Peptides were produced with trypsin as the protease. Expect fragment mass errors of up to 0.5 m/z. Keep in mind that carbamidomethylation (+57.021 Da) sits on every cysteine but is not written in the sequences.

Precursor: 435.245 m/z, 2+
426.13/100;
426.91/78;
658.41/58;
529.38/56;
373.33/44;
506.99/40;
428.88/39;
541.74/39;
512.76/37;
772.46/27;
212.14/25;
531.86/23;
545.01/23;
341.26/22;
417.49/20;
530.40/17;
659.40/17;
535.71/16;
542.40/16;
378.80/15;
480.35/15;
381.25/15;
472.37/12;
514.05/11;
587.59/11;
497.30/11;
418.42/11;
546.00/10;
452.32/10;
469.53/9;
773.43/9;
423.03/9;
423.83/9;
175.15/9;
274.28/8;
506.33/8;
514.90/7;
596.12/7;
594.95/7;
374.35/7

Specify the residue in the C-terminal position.
Arginine, written R.

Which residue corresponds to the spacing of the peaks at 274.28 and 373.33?
Spacing 99.05 -> valine (V), residue mass 99.07.

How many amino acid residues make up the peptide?
8 residues long.

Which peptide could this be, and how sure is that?
1. PNEGVVVR - 0.99

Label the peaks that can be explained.
175.15 y1+
212.14 b2+
274.28 y2+
341.26 b3+
373.33 y3+
374.35 y3+ iso1
381.25 b4-NH3+
426.13 parent-H2O++
472.37 y4+
497.30 b5+
529.38 y5+
530.40 y5+ iso1
658.41 y6+
659.40 y6+ iso1
772.46 y7+
773.43 y7+ iso1

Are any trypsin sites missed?
Zero.

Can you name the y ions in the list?
y1, y2, y3, y4, y5, y6 and y7.

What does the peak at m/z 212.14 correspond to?
That's b2+ at m/z 212.14, in other words the first 2 residues (PN), charge 1+.